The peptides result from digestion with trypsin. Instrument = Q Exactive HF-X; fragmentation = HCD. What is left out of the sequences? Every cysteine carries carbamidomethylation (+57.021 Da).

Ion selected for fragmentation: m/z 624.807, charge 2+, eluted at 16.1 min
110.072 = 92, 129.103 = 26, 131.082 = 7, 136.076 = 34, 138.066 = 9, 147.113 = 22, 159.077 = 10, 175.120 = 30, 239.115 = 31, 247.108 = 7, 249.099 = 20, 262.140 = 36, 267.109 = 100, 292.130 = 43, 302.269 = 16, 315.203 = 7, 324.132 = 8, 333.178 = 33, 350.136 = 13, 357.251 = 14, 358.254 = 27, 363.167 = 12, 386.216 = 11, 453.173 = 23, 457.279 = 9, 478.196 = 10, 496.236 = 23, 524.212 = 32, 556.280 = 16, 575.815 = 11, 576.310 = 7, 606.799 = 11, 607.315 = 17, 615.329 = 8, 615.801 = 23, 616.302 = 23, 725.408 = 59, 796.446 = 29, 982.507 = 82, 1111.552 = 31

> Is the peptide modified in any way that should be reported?
No modifications to list.

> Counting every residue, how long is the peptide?
Number of residues: 13.

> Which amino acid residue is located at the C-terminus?
Residue: arginine (R).

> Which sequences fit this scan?
#1 HEGEAPGGKGPGR (confident, 99%)

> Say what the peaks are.
175.120 is y1, 386.216 is y4, 725.408 is y8, 796.446 is y9, 982.507 is y11, 1111.552 is y12, 556.280 is y12++, 267.109 is b2, 324.132 is b3, 453.173 is b4, 524.212 is b5, 249.099 is b2-H2O, 239.115 is a2, 615.801 is parent-H2O++, 616.302 is parent-NH3++, 110.072 is imm. H

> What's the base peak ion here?
The peak at m/z 267.109 is b2: the first 2 residues (HE), charge 1+.

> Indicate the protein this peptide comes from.
Uncharacterized protein (Esi_0020_0175, D8LI05), residues 32 to 44.

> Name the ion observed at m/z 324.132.
Identity of m/z 324.132: b3 - the first 3 residues (HEG), charge 1+.